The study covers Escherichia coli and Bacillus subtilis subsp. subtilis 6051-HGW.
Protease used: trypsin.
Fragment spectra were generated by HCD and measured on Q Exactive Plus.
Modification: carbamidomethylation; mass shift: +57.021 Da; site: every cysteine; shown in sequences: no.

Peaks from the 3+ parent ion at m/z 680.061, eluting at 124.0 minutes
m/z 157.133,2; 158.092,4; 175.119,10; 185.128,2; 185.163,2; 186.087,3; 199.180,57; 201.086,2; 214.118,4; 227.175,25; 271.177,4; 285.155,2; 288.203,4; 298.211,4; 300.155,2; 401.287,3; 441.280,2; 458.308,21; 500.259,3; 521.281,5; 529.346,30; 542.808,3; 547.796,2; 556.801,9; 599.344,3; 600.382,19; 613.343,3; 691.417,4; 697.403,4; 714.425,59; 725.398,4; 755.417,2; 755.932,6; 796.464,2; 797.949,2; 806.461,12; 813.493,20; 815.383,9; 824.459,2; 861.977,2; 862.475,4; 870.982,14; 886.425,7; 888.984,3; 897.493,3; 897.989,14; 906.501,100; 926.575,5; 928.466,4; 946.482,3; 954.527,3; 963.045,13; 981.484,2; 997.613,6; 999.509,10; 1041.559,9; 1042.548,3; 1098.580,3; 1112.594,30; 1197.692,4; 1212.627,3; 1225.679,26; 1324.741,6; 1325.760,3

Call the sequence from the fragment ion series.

Precursor at m/z 680.061 and 3+, hence neutral mass 2037.161 Da.

From a start of water plus a proton (19.018), the y ions read from the C-terminal end:
y1 175.119: +156.101 = R
y2 288.203: +113.084 = L/I
y3 401.287: +113.084 = L/I
y4 458.308: +57.021 = G
y5 529.346: +71.038 = A
y6 600.382: +71.036 = A
y7 714.425: +114.043 = N
y8 813.493: +99.068 = V
y9 926.575: +113.082 = L/I
y10 997.613: +71.038 = A
Remainder from the last y ion to MH+: 1040.56 = residues not identified by this step

b ladder, read from the N-terminal end, beginning with a proton (1.007):
b2 227.175: +226.168 = a gap consistent with L/I + L/I
b3 298.211: +71.036 = A
b? 1041.559: +743.348 = residues not identified by this step
b? 1112.594: +71.035 = A
b? 1225.679: +113.085 = L/I
b? 1324.741: +99.062 = V

Reading, N- to C-terminus: <226.168>A<743.348>ALVNAAGLLR (unresolved stretches are given as masses). Mass does not tell L from I, so L stands for either.

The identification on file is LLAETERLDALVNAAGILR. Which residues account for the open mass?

226.168 = LL (calculated 226.168)
743.348 = ETERLD (calculated 743.345)
Total: 2037.158 Da calculated, 2037.161 Da from the precursor.

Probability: 99%
What each peak is: 175.119 is y1, 288.203 is y2, 401.287 is y3, 458.308 is y4, 529.346 is y5, 600.382 is y6, 714.425 is y7, 813.493 is y8, 926.575 is y9, 997.613 is y10, 691.417 is y13²⁺, 755.932 is y14²⁺, 806.461 is y15²⁺, 870.982 is y16²⁺, 906.501 is y17²⁺, 963.045 is y18²⁺, 227.175 is b2, 298.211 is b3, 1041.559 is b9, 521.281 is b9²⁺, 1112.594 is b10, 556.801 is b10²⁺, 1225.679 is b11, 613.343 is b11²⁺, 1324.741 is b12, 755.417 is b14²⁺, 158.092 is y1-NH3, 271.177 is y2-NH3, 441.280 is y4-NH3, 697.403 is y7-NH3, 796.464 is y8-NH3, 797.949 is y15-NH3²⁺, 861.977 is y16-H2O²⁺, 862.475 is y16-NH3²⁺, 897.493 is y17-H2O²⁺, 897.989 is y17-NH3²⁺, 954.527 is y18-NH3²⁺, 547.796 is b10-H2O²⁺, 199.180 is a2, 157.133 is internal LA-CO, 185.128 is internal LA, 186.087 is internal NA, 201.086 is internal AE, 214.118 is internal VN, 285.155 is internal VNA, 300.155 is internal LDA